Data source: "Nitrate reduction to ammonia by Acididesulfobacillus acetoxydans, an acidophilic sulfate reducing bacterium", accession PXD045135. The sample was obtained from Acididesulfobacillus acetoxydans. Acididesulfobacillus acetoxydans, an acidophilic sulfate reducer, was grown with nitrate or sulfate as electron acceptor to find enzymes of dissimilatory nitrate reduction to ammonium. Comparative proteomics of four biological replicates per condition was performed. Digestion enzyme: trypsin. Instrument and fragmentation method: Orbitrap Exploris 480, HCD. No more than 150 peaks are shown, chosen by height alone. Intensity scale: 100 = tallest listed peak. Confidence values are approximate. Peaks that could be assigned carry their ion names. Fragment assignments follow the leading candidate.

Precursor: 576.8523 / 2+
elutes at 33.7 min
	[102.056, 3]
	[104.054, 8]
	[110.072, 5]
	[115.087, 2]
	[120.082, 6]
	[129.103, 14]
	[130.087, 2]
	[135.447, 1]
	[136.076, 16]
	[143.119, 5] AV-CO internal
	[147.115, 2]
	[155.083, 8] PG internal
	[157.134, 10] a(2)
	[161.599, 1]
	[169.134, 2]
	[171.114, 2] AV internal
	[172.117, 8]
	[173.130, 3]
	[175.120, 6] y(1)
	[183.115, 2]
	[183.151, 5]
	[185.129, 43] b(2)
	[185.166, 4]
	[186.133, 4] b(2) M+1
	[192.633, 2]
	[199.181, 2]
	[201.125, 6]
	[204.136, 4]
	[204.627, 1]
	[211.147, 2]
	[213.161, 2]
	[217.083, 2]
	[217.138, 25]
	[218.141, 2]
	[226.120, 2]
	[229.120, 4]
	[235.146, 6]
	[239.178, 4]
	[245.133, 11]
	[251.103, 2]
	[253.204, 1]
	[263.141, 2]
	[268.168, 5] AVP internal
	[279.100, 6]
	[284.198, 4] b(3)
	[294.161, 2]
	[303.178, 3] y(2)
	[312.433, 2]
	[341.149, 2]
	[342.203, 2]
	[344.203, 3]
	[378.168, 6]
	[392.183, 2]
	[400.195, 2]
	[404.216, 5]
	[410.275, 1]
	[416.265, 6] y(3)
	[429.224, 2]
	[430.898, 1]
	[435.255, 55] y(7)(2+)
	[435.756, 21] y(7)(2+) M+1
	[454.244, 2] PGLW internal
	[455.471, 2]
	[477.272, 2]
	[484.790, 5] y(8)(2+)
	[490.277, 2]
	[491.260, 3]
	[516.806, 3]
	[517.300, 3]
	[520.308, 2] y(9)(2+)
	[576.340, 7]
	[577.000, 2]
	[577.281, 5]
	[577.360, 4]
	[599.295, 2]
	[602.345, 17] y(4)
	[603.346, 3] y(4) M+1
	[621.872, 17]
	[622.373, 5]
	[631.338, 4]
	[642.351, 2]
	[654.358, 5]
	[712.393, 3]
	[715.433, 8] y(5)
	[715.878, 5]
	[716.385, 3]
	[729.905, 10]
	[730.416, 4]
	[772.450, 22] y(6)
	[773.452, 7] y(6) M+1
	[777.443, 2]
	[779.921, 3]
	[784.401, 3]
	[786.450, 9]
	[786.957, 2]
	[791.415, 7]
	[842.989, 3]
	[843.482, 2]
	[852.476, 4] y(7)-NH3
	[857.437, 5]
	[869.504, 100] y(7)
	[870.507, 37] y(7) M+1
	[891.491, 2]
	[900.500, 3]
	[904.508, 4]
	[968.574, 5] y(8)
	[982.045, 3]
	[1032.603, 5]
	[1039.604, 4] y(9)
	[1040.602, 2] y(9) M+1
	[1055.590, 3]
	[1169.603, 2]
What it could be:
  LAVPGLWLQR | 0.99
PTMs: none; Formula: C55H89N15O12; Theoretical neutral mass: 1151.6815 Da; Share of listed intensity explained: 53%; Bonds covered: 9 of 9; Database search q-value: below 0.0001; From protein: PF07136 protein (DEACI_0374, A0A8S0XUU5); Protein positions: 238-247; Neutral mass: 1151.690 Da; Residues whose order the peaks leave open: none
Another precursor seems to contribute: MLVYDIISEPIKIHHLAEGK/4 at m/z 577.32, with y(1) 147.115, y(2) 204.136, b(2) 245.133, b(3) 344.203, y(4) 404.216, y(5) 517.300, y(6) 654.358, y(7) 791.415, y(8) 904.508, y(9) 1032.603